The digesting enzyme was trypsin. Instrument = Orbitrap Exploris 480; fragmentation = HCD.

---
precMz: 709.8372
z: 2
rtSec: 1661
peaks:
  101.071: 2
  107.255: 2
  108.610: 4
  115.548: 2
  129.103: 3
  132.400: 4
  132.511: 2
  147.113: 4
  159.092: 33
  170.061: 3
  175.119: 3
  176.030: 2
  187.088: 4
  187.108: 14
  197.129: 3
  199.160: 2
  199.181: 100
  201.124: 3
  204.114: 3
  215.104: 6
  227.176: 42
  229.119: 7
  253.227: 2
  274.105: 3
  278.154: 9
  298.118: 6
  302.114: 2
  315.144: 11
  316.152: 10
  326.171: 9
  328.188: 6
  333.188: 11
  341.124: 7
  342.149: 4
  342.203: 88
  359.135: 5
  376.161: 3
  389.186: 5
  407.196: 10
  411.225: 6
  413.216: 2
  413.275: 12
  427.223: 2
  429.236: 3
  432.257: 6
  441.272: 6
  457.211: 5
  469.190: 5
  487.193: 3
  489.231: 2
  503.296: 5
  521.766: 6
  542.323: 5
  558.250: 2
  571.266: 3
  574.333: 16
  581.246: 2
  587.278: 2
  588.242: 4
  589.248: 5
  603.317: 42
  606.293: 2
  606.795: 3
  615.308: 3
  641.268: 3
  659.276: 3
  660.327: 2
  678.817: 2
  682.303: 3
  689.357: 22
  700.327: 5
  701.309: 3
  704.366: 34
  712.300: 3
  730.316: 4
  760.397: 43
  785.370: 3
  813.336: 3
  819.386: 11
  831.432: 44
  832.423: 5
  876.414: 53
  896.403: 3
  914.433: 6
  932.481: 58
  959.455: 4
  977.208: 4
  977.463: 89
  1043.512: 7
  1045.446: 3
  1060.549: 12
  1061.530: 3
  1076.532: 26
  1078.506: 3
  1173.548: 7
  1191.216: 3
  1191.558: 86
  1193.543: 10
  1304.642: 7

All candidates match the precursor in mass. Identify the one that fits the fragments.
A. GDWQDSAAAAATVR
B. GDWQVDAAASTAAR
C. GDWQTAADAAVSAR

C, i.e. GDWQTAADAAVSAR.

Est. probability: 99%
Ion assignments: {"932.481": "y10", "831.432": "y9", "760.397": "y8", "159.092": "Imm-W", "689.357": "y7", "574.333": "y6", "1060.549": "y11", "333.188": "y3", "1043.512": "y11-NH3", "341.124": "b3-H2O", "521.766": "y11-H2O++", "432.257": "y4", "359.135": "b3", "503.296": "y5", "730.316": "b7", "588.242": "b5", "641.268": "b6-H2O", "175.119": "y1", "487.193": "b4", "712.300": "b7-H2O", "659.276": "b6", "101.071": "Imm-Q"}
Probable co-eluting peptide: IIDVTGDTPVEMK, 2+, precursor 709.37. Ions: y1 147.113, b2 227.176, y2 278.154, b3 342.203, y3 407.196, b4 441.272, y5 603.317, y6 704.366, y8 876.414, y9 977.463, y10 1076.532, y11 1191.558, y12 1304.642